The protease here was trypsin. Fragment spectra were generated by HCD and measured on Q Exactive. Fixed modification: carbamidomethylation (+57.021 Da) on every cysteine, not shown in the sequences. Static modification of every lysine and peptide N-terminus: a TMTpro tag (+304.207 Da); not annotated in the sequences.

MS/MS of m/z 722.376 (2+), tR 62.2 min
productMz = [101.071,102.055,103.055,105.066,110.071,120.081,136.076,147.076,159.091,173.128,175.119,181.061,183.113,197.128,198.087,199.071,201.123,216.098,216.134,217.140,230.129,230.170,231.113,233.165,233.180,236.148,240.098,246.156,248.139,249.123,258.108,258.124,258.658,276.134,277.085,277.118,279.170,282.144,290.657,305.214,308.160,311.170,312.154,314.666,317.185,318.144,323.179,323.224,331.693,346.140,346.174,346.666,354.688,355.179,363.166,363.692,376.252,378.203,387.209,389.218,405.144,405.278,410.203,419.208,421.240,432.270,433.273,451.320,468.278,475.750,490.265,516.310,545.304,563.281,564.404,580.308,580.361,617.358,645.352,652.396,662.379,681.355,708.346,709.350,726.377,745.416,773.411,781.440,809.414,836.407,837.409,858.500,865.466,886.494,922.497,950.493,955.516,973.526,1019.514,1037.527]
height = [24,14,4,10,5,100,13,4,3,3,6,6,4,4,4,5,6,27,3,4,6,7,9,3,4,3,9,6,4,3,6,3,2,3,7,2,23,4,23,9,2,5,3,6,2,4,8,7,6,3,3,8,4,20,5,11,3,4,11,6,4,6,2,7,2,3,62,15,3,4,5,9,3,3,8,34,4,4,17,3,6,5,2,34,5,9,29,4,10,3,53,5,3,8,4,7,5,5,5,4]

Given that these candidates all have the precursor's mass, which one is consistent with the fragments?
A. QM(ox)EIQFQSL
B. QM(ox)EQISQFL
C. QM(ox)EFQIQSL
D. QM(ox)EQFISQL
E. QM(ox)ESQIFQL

Option B, QM(ox)EQISQFL. Count of matched b and y ions: 4 for A, 7 for B, 3 for C, 4 for D and 4 for E.

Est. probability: 99%
Identified fragments: 101.07 (Q immonium) | 102.06 (E immonium) | 120.08 (F immonium) | 279.17 (y2) | 305.21 (whole tag) | 363.17 (internal-SQF) | 389.22 (y3-H2O) | 405.14 (internal-M(ox)EQ) | 405.28 (a1) | 433.27 (b1) | 516.31 (b2-CH4SO) | 563.28 (b2-NH3) | 580.31 (b2) | 645.35 (b3-CH4SO) | 681.36 (a3) | 709.35 (b3) | 773.41 (b4-CH4SO) | 809.41 (a4) | 837.41 (b4) | 886.49 (b5-CH4SO) | 922.50 (a5) | 950.49 (b5) | 973.53 (b6-CH4SO) | 1019.51 (b6-H2O) | 1037.53 (b6)